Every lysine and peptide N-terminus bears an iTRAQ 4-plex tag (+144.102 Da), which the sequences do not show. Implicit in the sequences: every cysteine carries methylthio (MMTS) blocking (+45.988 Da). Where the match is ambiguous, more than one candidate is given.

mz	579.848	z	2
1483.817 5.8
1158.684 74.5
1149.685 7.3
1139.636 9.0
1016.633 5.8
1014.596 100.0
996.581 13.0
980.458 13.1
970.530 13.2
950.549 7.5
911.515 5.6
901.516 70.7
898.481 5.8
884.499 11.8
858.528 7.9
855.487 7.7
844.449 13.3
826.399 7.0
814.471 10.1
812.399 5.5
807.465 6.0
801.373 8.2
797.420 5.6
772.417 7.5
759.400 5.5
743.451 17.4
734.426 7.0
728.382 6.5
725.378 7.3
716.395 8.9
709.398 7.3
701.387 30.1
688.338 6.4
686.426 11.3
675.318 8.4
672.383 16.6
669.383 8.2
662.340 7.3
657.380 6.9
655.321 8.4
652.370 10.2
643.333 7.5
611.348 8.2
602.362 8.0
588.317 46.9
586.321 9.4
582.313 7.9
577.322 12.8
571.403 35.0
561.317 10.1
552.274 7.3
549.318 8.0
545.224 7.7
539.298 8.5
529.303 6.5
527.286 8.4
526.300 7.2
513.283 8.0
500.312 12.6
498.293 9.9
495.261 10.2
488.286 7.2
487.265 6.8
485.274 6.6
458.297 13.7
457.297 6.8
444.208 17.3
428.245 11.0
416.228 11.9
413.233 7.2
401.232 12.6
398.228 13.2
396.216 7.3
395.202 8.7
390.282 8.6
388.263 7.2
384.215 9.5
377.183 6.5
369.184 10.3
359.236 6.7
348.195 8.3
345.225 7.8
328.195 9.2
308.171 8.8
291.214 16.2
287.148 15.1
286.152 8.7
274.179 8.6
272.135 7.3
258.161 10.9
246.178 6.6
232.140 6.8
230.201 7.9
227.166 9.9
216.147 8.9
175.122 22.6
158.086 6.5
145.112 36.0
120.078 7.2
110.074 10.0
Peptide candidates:
  IGTGDIIAVR - 0.99
PTMs: only the fixed ones; Calculated monoisotopic mass: 1157.6890 Da; Share of listed intensity explained: 27%; Observed mass: 1157.681 Da; Order not shown by the fragments: G2-T3, A8-V9
Interpreted peaks: 145.11 = intact tag, 175.12 = y1, 230.20 = a1, 328.20 = y3-NH3, 345.23 = y3, 388.26 = a3, 571.40 = y5, 588.32 = b5, 669.38 = y6-NH3, 686.43 = y6, 701.39 = b6, 743.45 = y7, 814.47 = b7, 884.50 = y9-NH3, 901.52 = y9

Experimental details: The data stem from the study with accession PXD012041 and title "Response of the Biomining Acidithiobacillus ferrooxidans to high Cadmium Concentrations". The sample originates from Acidithiobacillus ferrooxidans ATCC 53993. Sample details: strain: ATCC 53993; material: cells; itraq mix: control (114), adapted to 100 mM CdSO4 (115), 60 min shock in 75 mM CdSO4 (116). Enzyme used for proteolysis: trypsin. The instrument used was TripleTOF 5600.